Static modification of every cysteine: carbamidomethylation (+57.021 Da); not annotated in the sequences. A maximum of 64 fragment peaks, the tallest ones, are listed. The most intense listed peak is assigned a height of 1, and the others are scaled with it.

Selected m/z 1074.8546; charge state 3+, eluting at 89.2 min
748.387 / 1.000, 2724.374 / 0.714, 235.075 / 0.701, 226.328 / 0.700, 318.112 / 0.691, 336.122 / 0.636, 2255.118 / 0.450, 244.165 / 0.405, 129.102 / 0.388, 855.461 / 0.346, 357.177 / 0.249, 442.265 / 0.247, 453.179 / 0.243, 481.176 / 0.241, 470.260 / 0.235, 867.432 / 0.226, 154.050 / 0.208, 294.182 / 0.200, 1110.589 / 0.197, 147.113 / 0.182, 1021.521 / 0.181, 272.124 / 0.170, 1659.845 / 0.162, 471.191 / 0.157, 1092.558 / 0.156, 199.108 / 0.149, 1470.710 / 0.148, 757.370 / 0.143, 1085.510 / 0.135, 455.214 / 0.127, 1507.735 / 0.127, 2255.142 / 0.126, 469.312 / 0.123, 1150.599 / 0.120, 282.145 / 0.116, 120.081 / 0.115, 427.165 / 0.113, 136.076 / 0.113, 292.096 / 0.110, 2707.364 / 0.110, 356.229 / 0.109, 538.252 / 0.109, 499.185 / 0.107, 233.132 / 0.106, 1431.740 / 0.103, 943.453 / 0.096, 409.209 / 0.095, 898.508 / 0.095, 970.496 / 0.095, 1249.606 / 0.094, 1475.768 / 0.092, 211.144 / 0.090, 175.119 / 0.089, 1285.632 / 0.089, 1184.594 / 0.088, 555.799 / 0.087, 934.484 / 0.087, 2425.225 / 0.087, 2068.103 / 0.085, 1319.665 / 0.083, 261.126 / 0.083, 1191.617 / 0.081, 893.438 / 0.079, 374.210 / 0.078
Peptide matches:
* SM(+15.99)TYPTTGIPEDTLSHIGNVASSVPLEDFK - 0.99
Modified residues: oxidation on M2
Calculated mass: 3221.5438 Da
Error: -0.6 ppm
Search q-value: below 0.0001
Protein match: 2-oxoglutarate dehydrogenase-like, mitochondrial (Ogdhl, D3ZQD3)
Protein's organism: Rattus norvegicus
Residues the ladder does not order: S1-M2, P5-T7, G8-I9, P10-H16, I17-N19, S23-V24, P25-L26
Annotated peaks:
- 120.081: immonium F
- 129.102: y1-H2O
- 136.076: immonium Y
- 147.113: y1
- 199.108: int(PT)
- 211.144: int(IP)
- 235.075: b2
- 261.126: int(YP)
- 272.124: b3-CH4SO
- 294.182: y2
- 318.112: b3-H2O
- 336.122: b3
- 357.177: int(PTTG)
- 409.209: y3
- 455.214: int(IPED)
- 470.260: int(PTTGI)
- 471.191: a4
- 481.176: b4-H2O
- 499.185: b4
- 538.252: y4
- 748.387: y6
- 934.484: y8
- 1021.521: y9
- 1092.558: y10
- 1191.617: y11
- 1475.768: y14
- 2255.118: y21
- 2425.225: y23
- 2707.364: y26-NH3
- 2724.374: y26

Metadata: organism=Rattus norvegicus. Visual cortex homogenized in 8 M urea, reduced, alkylated, trypsin digested, C18 cleanup; nanoLC on PepMap Neo C18 with Orbitrap Exploris 480, positive mode, DDA (90 min gradient) and DIA (60 min, variable 8 m/z windows). Experimental condition: strain: Brown Norway; material: visual cortex; treatment: orchiectomy. Protease used: trypsin. What were the spectra measured on? Orbitrap Exploris 480.